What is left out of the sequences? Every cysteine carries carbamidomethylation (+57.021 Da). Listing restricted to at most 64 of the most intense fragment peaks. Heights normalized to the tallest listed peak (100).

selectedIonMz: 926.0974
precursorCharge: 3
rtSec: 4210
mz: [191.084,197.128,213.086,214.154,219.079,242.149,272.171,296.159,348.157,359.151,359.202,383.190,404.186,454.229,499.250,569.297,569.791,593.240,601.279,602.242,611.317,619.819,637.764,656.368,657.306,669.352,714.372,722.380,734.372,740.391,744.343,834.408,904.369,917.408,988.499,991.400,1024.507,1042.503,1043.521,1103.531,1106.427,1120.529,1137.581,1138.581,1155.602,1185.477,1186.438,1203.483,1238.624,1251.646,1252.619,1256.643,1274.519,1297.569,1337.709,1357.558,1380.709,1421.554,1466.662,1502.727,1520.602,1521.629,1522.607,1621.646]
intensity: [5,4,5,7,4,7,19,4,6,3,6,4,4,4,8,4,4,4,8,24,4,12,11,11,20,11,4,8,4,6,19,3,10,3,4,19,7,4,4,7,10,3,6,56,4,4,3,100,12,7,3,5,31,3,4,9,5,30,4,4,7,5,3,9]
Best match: QIASGPSVTGGSITVM(+15.99)APDSCSPCQPR, probability 99%
Modifications: oxidation on M16
Elemental formula: C112H186N34O42S3
Share of listed intensity explained: 78%
Bonds covered: 14 of 26
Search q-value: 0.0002
Annotated peaks: {"191.084": "int M(+15.99)A-28", "213.086": "int PD", "214.154": "a(2)", "219.079": "int M(+15.99)A", "242.149": "b(2)", "272.171": "y(2)", "296.159": "b(3)-17", "348.157": "int TVM(+15.99)", "383.190": "b(4)-17", "499.250": "int PSVTGG", "593.240": "y(10)-18(2+)", "602.242": "y(10)(2+)", "637.764": "y(11)(2+)", "657.306": "y(5)", "722.380": "b(8)-18", "740.391": "b(8)", "744.343": "y(6)", "904.369": "y(7)", "991.400": "y(8)", "1024.507": "b(12)-18", "1042.503": "b(12)", "1106.427": "y(9)", "1137.581": "b(13)-18", "1138.581": "b(13)-17", "1155.602": "b(13)", "1185.477": "y(10)-18", "1186.438": "y(10)-17", "1203.483": "y(10)", "1238.624": "b(14)-18", "1256.643": "b(14)", "1274.519": "y(11)", "1337.709": "b(15)-18", "1357.558": "y(12)-64", "1421.554": "y(12)", "1502.727": "b(16)", "1520.602": "y(13)", "1621.646": "y(14)"}

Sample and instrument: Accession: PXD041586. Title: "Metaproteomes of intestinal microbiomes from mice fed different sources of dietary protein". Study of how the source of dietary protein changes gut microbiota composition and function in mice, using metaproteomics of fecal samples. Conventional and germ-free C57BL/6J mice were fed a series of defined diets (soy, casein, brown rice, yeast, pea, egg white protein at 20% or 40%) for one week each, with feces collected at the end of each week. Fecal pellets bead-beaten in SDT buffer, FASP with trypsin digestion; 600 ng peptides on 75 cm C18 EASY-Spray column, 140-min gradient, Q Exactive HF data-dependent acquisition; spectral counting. Enzymatic digestion was performed using trypsin. MS2 spectra: HCD, acquired on Q Exactive HF.